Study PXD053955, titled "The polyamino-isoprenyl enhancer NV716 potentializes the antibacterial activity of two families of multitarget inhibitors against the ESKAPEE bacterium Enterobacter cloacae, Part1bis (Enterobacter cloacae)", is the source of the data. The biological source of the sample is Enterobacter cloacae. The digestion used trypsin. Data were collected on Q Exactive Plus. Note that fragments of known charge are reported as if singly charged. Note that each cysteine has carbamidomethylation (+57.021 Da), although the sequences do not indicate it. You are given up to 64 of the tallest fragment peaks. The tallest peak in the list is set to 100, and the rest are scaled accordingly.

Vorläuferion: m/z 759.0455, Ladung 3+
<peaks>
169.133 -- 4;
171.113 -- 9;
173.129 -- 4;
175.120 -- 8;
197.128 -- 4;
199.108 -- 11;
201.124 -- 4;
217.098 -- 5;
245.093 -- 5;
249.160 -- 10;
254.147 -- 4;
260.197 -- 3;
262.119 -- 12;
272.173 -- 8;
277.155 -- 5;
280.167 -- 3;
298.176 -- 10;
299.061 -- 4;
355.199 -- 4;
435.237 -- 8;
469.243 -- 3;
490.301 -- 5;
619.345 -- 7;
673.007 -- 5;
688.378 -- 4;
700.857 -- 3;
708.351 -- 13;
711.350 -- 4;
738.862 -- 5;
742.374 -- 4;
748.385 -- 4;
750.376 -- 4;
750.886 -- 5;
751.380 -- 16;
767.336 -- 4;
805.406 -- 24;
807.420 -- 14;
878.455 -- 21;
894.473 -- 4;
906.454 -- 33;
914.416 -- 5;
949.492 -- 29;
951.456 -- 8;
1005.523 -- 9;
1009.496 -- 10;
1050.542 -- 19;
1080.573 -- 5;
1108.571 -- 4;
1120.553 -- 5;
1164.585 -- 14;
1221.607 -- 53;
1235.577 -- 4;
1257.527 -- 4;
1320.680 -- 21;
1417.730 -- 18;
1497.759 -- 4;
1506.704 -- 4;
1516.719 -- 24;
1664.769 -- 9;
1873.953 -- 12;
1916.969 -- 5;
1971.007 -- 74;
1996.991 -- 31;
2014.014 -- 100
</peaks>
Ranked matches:
1. FNPPKVEGK(+43.01)DDVTGEELTTR, 0.55
2. FNPPK(+43.01)VEGKDDVTGEELTTR, 0.35
Too few site-determining ions to place the modification firmly.
Protein: Adenylate kinase (adk, A0A7H8UJV8); Location: 137-156; Taxon: Enterobacter cloacae; Neutral mass: 2274.115 Da
Peak annotations (top candidate):
175.120 → y1+
245.093 → b2-NH3+
262.119 → b2+
435.237 → b8++
490.301 → y4+
619.345 → y5+
748.385 → y6+
805.406 → y7+
906.454 → y8+
1005.523 → y9+
1120.553 → y10+
1235.577 → y11+
1916.969 → y17+
1996.991 → y18-NH3+
2014.014 → y18+